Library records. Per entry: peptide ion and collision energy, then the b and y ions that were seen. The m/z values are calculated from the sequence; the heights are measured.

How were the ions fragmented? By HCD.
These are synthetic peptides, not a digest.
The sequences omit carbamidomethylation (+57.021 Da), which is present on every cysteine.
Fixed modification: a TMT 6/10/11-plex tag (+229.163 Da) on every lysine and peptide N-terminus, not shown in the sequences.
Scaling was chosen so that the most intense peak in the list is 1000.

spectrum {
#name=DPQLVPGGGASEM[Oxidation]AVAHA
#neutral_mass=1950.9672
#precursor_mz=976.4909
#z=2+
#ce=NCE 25
m/z|Intensität|Zuordnung
227.11|320|y2
298.15|230|y3
345.20|320|b1
397.22|50|y4
442.25|10|b2
468.26|30|y5
570.31|60|b3
615.29|30|y6
683.39|200|b4
782.46|1000|b5
804.40|30|y17^2
831.37|10|y8
931.97|260|b17^2
936.54|20|b7
993.56|20|b8
1016.45|20|y11
1073.47|20|y12
1121.62|30|b10
1170.52|380|y13
1269.59|30|y14
1337.69|30|b12
1382.67|10|y15
1555.76|20|b14
1607.78|50|y17
1654.83|30|b15
1725.87|40|b16
}

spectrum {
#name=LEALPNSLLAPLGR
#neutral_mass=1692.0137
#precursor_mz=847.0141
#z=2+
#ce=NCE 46
m/z|Intensität|Zuordnung
175.12|250|y1
232.14|70|y2
343.25|350|b1
345.22|20|y3
442.28|270|y4
472.30|1000|b2
513.31|130|y5
543.33|710|b3
626.40|70|y6
656.42|630|b4
739.48|40|y7
753.47|10|b5
826.51|50|y8
867.51|60|b6
940.56|30|y9
954.55|90|b7
1037.61|190|y10
1067.63|20|b8
1150.69|30|y11
1221.73|50|y12
1350.77|30|y13
}

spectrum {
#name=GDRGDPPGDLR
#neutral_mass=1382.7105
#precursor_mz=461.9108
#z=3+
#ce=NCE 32
m/z|Intensität|Zuordnung
175.12|40|y1
279.66|20|b3^2
288.20|300|y2
327.68|20|y6^2
365.69|1000|b5^2
402.22|20|b2
460.25|10|y4
548.76|230|b9^2
549.27|90|y10^2
557.30|30|y5
558.32|10|b3
654.36|400|y6
730.37|70|b5
}

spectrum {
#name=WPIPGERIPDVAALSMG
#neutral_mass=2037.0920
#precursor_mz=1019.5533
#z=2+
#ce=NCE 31
m/z|Intensität|Zuordnung
207.08|30|y2
294.11|40|y3
407.20|20|y4
416.25|1000|b1
513.30|40|b2
589.85|20|b8^2
626.39|300|b3
695.89|370|b10^2
706.86|10|y14^2
745.42|60|b11^2
780.94|90|b12^2
816.46|310|b13^2
860.42|30|y9
873.00|320|b14^2
909.50|30|b6
916.52|330|b15^2
982.04|120|b16^2
1129.60|40|y11
1178.69|20|b8
1315.67|20|y13
1390.77|30|b10
1412.72|240|y14
1525.80|20|y15
1560.87|20|b12
1622.86|450|y16
1631.91|20|b13
}

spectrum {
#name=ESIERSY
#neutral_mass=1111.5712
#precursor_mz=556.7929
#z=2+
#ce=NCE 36
m/z|Intensität|Zuordnung
182.08|440|y1
269.11|350|y2
359.21|390|b1
422.74|830|b5^2
425.21|350|y3
446.24|580|b2
466.26|320|b6^2
559.33|950|b3
667.34|90|y5
688.37|1000|b4
754.37|830|y6
}

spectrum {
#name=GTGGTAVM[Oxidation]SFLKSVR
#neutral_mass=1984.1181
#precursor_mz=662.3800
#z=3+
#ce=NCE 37
m/z|Intensität|Zuordnung
175.12|757|y1
274.19|86|y2
287.19|129|b1
359.74|43|y4^2
361.22|143|y3
388.24|129|b2
416.28|71|y5^2
445.26|29|b3
489.82|257|y6^2
502.28|100|b4
533.33|214|y7^2
603.33|428|b5
674.37|1000|b6
718.48|129|y4
773.44|486|b7
799.45|29|y13^2
812.96|57|b12^2
831.56|129|y5
849.97|57|y14^2
856.48|171|b13^2
906.01|114|b14^2
920.47|43|b8
978.63|100|y6
1065.66|271|y7
1212.70|57|y8
}

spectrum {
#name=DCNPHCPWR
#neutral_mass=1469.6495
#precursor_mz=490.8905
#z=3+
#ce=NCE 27
m/z|Intensität|Zuordnung
175.12|170|y1
309.64|40|y4^2
345.20|210|b1
361.20|20|y2
378.17|110|y5^2
426.70|610|y6^2
427.19|740|b5^2
458.25|750|y3
505.23|110|b2
507.21|510|b6^2
555.74|40|b7^2
563.74|160|y8^2
618.28|880|y4
619.27|1000|b3
648.78|80|b8^2
716.32|40|b4
755.34|190|y5
852.39|70|y6
853.38|60|b5
}

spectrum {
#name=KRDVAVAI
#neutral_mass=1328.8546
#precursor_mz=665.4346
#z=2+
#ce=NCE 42
m/z|Intensität|Zuordnung
132.10|171|y1
203.14|200|y2
479.32|371|b4^2
514.83|1000|b5^2
564.37|457|b6^2
587.43|271|b1
599.89|214|b7^2
}

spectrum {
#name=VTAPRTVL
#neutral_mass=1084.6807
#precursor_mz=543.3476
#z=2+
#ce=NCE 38
m/z|Intensität|Zuordnung
132.10|270|y1
231.17|280|y2
329.24|430|b1
377.74|540|b5^2
428.27|340|b6^2
430.29|320|b2
477.80|270|b7^2
501.32|1000|b3
585.37|160|y5
656.41|130|y6
757.46|780|y7
}

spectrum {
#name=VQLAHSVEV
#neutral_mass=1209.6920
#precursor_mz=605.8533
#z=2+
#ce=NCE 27
m/z|Intensität|Zuordnung
247.13|50|y2
329.24|20|b1
346.20|20|y3
389.74|280|b5^2
433.26|640|b6^2
457.30|20|b2
482.79|350|b7^2
547.31|1000|b8^2
570.29|50|y5
570.38|50|b3
641.42|210|b4
778.48|100|b5
865.51|40|b6
964.58|10|b7
}